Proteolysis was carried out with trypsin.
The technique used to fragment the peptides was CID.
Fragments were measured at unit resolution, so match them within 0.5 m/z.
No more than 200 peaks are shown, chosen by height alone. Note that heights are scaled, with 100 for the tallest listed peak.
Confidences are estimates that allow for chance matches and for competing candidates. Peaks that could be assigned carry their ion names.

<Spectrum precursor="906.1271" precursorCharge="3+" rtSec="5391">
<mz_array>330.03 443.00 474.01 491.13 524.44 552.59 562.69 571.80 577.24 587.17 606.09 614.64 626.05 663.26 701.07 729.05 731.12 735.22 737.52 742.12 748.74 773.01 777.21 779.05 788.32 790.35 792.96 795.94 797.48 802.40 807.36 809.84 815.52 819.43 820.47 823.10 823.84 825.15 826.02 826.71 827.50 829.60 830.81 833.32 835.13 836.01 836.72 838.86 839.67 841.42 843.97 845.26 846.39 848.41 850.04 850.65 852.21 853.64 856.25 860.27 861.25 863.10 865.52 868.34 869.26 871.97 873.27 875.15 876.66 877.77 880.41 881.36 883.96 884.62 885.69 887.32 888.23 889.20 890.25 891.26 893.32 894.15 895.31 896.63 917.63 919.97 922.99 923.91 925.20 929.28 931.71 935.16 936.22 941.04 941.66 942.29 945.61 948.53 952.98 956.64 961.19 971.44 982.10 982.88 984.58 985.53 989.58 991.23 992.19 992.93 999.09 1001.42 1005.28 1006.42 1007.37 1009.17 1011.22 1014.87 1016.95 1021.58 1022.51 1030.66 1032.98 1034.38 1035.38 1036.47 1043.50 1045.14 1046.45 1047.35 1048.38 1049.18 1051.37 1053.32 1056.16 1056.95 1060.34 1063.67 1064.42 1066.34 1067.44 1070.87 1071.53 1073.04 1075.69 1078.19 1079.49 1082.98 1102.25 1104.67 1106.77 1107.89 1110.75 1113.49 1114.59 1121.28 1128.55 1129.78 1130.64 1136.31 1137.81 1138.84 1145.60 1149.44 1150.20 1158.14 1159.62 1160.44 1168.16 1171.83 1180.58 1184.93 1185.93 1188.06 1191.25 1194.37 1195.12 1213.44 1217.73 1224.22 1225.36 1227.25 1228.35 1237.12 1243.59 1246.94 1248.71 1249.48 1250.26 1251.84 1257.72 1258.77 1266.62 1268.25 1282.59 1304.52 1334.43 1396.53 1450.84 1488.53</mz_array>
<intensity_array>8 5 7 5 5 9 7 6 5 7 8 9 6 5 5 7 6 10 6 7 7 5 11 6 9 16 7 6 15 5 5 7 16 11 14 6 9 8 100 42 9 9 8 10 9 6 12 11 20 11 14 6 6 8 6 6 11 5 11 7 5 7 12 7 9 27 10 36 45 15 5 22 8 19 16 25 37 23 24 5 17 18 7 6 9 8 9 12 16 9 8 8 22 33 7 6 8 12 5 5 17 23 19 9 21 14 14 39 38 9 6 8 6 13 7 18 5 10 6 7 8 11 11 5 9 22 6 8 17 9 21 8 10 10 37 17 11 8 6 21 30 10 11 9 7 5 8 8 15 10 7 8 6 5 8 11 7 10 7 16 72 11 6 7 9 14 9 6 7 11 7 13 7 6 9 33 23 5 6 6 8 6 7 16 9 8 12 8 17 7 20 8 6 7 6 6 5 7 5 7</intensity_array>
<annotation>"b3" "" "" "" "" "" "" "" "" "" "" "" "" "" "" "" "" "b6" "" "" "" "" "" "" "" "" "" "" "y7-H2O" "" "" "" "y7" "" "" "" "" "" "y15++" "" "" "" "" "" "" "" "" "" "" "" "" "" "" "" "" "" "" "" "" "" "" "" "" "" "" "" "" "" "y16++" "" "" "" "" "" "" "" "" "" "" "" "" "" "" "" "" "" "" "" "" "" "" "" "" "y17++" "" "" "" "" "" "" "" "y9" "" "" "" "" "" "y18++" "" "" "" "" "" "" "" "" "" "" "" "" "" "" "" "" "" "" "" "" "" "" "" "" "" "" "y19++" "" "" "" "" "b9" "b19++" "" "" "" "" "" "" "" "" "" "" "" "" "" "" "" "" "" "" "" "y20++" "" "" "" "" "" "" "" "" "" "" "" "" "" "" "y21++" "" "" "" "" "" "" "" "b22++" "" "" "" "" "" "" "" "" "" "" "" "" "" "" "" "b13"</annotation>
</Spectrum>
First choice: DDVLYETETPPDLEKGVCELLIPK
Est. probability: 99%
Modifications: none | Formula: C121H194N26O42S | Monoisotopic mass: 2715.3565 Da | Matched intensity: 21% | Bond coverage: 12 of 23 | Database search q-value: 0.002 | Measured neutral mass: 2715.359 Da | Residues the ladder does not order: D1-V3, P10-L13, E14-K15, G16-V17, C18-E19, P23-K24